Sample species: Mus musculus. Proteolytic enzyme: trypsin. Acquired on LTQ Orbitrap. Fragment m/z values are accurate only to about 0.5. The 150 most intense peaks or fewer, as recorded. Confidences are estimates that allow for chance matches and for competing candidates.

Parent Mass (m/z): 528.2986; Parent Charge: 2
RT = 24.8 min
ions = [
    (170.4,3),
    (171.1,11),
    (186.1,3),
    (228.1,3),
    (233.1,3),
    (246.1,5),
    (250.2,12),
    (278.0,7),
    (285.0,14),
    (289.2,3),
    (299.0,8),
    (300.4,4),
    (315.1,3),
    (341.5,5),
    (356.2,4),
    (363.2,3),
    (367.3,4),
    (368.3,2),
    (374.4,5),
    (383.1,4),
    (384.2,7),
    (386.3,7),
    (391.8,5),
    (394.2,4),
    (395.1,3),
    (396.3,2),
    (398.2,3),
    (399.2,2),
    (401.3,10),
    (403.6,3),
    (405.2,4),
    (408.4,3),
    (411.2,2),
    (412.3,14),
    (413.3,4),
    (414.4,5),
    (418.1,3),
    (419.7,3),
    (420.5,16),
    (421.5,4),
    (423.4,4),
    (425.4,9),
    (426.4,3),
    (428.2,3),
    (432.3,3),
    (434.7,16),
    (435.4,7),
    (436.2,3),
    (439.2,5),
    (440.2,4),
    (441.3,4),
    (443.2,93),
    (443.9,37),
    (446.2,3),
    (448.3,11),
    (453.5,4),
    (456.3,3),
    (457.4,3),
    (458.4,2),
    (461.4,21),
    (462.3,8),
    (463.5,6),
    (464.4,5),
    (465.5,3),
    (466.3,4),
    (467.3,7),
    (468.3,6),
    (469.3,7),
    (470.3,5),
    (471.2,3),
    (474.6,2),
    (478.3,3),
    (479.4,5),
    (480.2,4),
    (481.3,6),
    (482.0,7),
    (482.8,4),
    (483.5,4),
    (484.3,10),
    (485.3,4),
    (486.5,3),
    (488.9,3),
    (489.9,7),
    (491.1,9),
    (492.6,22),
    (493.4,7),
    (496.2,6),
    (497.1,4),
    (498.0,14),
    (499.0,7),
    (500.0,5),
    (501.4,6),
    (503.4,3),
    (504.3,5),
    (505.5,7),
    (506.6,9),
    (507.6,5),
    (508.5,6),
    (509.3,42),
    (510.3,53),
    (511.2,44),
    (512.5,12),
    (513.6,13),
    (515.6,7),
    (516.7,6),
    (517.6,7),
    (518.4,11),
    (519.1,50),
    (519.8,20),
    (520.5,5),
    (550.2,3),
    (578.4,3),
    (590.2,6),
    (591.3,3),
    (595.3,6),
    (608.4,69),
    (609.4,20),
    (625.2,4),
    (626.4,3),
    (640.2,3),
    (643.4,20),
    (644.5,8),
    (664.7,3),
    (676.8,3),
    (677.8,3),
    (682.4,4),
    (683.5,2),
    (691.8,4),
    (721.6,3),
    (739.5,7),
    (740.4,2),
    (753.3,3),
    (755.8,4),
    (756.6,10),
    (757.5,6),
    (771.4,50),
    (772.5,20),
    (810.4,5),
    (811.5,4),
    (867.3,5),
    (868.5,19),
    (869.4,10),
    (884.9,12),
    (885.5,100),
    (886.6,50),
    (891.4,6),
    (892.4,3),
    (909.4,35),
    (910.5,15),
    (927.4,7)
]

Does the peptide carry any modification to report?
No modification to report.

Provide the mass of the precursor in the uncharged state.
1054.583 Da, which is the difference m/z − 1.00728 multiplied by 2.

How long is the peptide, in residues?
9 amino acid residues.

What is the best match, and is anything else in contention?
AVNYFSKVK
Chance of being right: 99%

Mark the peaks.
885.5 → y7
443.2 → y7²⁺
608.4 → y5
886.6 → y7 M+1
519.1 → precursor-H2O²⁺
771.4 → y6
909.4 → b8
461.4 → y4
609.4 → y5 M+1
772.5 → y6 M+1
910.5 → b8 M+1
285.0 → b3
171.1 → b2
448.3 → b4
462.3 → y4 M+1
595.3 → b5
891.4 → b8-H2O
810.4 → b7
246.1 → y2

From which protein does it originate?
Clathrin heavy chain 1 (Cltc, Q68FD5), residues 1435 to 1443; the same sequence is also encoded elsewhere (other genes: 1).

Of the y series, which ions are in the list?
y2, y4, y5, y6 and y7.

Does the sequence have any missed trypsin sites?
Missed after K7; count 1.